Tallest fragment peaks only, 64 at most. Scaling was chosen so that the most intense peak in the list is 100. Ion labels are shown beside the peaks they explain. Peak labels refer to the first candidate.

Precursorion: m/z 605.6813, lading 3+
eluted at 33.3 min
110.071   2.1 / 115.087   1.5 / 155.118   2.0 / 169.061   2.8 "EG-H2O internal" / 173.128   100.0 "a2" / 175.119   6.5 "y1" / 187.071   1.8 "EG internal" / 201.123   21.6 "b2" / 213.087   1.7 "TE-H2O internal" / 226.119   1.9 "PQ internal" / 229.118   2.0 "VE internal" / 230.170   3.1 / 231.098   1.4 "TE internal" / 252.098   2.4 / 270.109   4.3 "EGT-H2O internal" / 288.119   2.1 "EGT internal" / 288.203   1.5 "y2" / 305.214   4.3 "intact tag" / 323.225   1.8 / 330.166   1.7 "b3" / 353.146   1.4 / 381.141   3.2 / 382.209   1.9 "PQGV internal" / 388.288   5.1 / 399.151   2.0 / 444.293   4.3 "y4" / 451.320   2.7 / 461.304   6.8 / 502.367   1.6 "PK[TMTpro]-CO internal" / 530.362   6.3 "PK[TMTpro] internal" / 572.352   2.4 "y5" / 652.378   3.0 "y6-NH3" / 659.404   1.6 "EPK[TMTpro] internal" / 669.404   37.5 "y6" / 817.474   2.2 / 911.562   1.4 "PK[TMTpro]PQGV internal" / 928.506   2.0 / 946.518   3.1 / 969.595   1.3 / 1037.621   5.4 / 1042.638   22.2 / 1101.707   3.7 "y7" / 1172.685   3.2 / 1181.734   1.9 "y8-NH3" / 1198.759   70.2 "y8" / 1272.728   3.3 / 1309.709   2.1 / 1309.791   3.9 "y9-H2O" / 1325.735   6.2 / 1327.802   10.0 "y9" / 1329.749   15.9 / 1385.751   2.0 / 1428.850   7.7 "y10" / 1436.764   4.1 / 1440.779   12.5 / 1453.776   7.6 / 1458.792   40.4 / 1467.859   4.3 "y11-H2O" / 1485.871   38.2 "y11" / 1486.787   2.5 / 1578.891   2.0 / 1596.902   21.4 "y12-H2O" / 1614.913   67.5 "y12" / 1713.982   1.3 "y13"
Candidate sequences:
#1 TVEGTEPK[TMTpro]PQGVIR	very strong
Formula: C73[13C]7H136N20[15N]2O25; Error: -0.1 ppm; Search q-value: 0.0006

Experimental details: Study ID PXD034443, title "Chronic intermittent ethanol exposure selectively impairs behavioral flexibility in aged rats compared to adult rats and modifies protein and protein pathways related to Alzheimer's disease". Biological source: Rattus norvegicus. Enzymatic digestion was performed using trypsin. Acquired on Q Exactive HF.